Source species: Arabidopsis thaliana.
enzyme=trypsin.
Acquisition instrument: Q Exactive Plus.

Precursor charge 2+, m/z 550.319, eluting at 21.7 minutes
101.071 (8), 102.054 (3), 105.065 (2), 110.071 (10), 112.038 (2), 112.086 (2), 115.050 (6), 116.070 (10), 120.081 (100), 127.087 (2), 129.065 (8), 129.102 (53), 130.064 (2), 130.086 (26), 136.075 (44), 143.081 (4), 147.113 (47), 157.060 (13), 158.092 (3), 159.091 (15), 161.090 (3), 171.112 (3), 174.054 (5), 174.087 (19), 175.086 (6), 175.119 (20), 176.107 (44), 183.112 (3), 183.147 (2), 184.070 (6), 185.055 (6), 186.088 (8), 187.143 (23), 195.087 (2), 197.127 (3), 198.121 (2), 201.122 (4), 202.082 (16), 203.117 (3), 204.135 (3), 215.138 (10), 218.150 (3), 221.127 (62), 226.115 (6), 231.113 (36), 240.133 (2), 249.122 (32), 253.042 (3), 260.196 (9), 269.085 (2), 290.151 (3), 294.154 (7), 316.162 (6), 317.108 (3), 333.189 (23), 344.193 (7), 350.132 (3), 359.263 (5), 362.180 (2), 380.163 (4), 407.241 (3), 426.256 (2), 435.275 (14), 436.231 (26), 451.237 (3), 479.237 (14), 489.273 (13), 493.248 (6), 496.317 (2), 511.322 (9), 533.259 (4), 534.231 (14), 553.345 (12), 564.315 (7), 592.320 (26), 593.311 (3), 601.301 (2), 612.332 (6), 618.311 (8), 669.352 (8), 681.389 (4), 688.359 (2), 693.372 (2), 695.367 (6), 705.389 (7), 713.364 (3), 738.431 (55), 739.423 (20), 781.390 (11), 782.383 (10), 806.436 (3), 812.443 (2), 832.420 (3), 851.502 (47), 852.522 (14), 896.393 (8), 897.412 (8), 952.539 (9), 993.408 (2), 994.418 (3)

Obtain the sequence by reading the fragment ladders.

The 2+ precursor ion, m/z 550.319, has neutral mass 1098.623 Da.

With water plus a proton (19.018) as the starting point, the y ladder from the C-terminus reads:
y1 147.113: +128.095 = K
y2 260.196: +113.083 = L/I
y3 359.263: +99.067 = V
y4 496.317: +137.054 = H
y5 553.345: +57.028 = G
y7 738.431: +185.086 = tentatively A + N, or G + Q, order unknown
y8 851.502: +113.071 = L/I
y9 952.539: +101.037 = T
What remains between the final y ion and the whole peptide (MH+)? 147.09 = F

Partial sequence: FTL{185.086}GHVLK. Mass does not tell L from I, so L stands for either.

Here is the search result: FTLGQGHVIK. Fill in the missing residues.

Gap 185.086 -> GQ (185.080)
Calculated mass 1098.619 Da; observed 1098.623 Da.

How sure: 0.99
Assignments: 101.071 [imm(Q)], 110.071 [imm(H)], 120.081 [imm(F)], 129.102 [y1-H2O], 130.086 [y1-NH3], 147.113 [y1], 221.127 [a2], 231.113 [b2-H2O], 249.122 [b2], 260.196 [y2], 294.154 [int. GHV], 344.193 [b3-H2O], 359.263 [y3], 362.180 [b7-H2O++], 380.163 [int. GQGH], 407.241 [int. GHVI], 426.256 [y8++], 496.317 [y4], 553.345 [y5], 738.431 [y7], 851.502 [y8], 952.539 [y9]